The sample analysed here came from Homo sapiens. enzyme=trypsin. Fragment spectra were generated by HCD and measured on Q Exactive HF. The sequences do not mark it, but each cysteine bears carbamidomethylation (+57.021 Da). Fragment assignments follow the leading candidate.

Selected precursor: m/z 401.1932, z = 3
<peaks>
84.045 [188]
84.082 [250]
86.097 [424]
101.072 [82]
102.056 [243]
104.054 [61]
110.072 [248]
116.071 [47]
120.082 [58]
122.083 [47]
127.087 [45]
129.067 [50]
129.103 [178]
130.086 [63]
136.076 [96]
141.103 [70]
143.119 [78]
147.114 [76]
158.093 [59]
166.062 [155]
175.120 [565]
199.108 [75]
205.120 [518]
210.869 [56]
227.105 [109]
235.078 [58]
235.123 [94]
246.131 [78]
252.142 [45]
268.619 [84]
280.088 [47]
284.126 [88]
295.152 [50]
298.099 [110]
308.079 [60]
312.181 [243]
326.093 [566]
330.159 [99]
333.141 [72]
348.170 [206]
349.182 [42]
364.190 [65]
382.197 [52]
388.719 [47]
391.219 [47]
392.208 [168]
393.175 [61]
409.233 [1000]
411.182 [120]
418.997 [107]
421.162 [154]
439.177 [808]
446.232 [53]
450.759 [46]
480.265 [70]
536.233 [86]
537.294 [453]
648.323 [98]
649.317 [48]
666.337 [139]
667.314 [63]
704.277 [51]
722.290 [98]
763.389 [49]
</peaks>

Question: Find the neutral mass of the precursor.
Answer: It is 1200.558 Da, since (m/z − 1.00728) × 3 gives that value.

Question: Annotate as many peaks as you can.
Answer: 175.120 is y1 +R; 312.181 is y2 +H; 409.233 is y3 +P; 205.120 is y3^2; 480.265 is y4 +A; 537.294 is y5 +G; 666.337 is y6 +E; 763.389 is y7 +P; 382.197 is y7^2; 166.062 is b1 +[+27.9949]-H; 326.093 is b2 +C; 439.177 is b3 +L; 536.233 is b4 +P; 268.619 is b4^2; 333.141 is b5^2 +E; 722.290 is b6 +G; 158.093 is y1-NH3; 295.152 is y2-NH3; 392.208 is y3-NH3; 648.323 is y6-H2O; 649.317 is y6-NH3; 308.079 is b2-H2O; 421.162 is b3-H2O; 298.099 is a2; 411.182 is a3; 101.072 is int GA-CO; 129.067 is int GA; 199.108 is int PE-CO; 227.105 is int PE; 284.126 is int PEG; 84.045 is E-H2O immonium; 86.097 is L/I immonium; 102.056 is E immonium; 110.072 is H immonium

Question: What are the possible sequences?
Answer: [+27.9949]-HCLPEGAPHR (highly likely)